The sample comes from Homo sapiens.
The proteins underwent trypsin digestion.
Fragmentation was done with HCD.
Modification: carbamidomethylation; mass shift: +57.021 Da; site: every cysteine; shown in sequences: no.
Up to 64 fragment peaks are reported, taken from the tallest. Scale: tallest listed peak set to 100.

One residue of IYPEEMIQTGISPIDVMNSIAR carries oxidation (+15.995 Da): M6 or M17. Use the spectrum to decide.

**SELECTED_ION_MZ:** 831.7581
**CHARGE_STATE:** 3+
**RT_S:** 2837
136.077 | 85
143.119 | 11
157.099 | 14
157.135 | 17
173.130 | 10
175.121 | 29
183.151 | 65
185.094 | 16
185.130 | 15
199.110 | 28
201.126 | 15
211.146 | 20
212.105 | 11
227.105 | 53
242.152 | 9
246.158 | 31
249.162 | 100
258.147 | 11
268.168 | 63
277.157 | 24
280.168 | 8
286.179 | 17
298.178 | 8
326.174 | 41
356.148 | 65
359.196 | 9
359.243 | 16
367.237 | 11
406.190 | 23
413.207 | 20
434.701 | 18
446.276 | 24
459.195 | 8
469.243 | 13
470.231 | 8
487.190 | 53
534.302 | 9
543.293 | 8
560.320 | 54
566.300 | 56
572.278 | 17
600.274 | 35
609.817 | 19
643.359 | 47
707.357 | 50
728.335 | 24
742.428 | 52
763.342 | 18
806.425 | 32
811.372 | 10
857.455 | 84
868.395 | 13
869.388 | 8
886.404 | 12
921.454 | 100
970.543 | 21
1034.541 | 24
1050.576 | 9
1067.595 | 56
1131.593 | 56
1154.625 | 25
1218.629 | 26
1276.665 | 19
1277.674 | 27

It is M17, and not M6, that fits y(10)^2 at 566.300, y(8) at 921.454 and y(10) at 1131.593. M17 bears the modification, and the peptide is IYPEEMIQTGISPIDVM[Oxidation]NSIAR.

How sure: 99%
Annotation: immonium Y = 136.077; int(SP-CO) = 157.099; int(IA-CO) = 157.135; int(IS-CO) = 173.130; y(1) = 175.121; int(PI-CO) = 183.151; int(SP) = 185.094; int(IA) = 185.130; int(PE-CO) = 199.110; int(IS) = 201.126; int(PI) = 211.146; int(PE) = 227.105; int(IQ) = 242.152; y(2) = 246.158; a(2) = 249.162; int(GIS) = 258.147; b(2) = 277.157; int(ISP-H2O) = 280.168; int(ISP) = 298.178; int(PID) = 326.174; int(PEE) = 356.148; int(TGIS) = 359.196; y(3) = 359.243; int(SPID) = 413.207; y(4) = 446.276; int(PEEM) = 487.190; y(10)-CH4SO^2 = 534.302; y(5)-NH3 = 543.293; y(5) = 560.320; y(10)^2 = 566.300; int(PIDVM[Oxidation]) = 572.278; int(PEEMI) = 600.274; y(11)^2 = 609.817; y(6)-CH4SO = 643.359; y(6) = 707.357; int(PEEMIQ) = 728.335; y(7)-CH4SO = 742.428; b(6) = 763.342; y(7) = 806.425; y(16)-NH3^2 = 857.455; y(8) = 921.454; y(9)-CH4SO = 970.543; y(9) = 1034.541; y(10)-CH4SO = 1067.595; y(10) = 1131.593; y(11)-CH4SO = 1154.625; y(11) = 1218.629